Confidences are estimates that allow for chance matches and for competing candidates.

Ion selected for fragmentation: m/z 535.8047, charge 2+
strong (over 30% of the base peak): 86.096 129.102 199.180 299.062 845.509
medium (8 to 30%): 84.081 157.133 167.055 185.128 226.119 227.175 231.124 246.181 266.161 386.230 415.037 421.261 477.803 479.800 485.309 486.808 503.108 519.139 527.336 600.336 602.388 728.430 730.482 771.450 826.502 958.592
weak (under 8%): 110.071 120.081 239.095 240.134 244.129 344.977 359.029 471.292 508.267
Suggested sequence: ALDPYKHKV, probability 0.90
Formula: C50H79N13O13
Error: +2.6 ppm
Cleavages seen: 3 of 8
Taxon: Homo sapiens
Labelled peaks: 84.081 [immonium K-NH3], 86.096 [immonium L/I], 110.071 [immonium H], 157.133 [a2], 185.128 [b2], 246.181 [y2], 386.230 [y6 2+], 771.450 [y6]
Looks chimeric with: ILDKKVEKV, charge 2, m/z 536.34; its peaks: 227.175 [b2], 602.388 [y5], 730.482 [y6], 826.502 [b7], 845.509 [y7], 958.592 [y8]

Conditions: Organism of origin: Homo sapiens. Sample conditions: run type: fraction series; strain: SK-N-MC expressing HLA-A*02:01; material: cells; health: Ewing sarcoma; treatment: interferon gamma; dose: 100 IU/mL; time: 24 h; extract: HLA class I peptides (bb7.2 immunoprecipitation); fraction: 2. Protease treatment was omitted before the peptides were measured. Instrument = Orbitrap Fusion; fragmentation = HCD.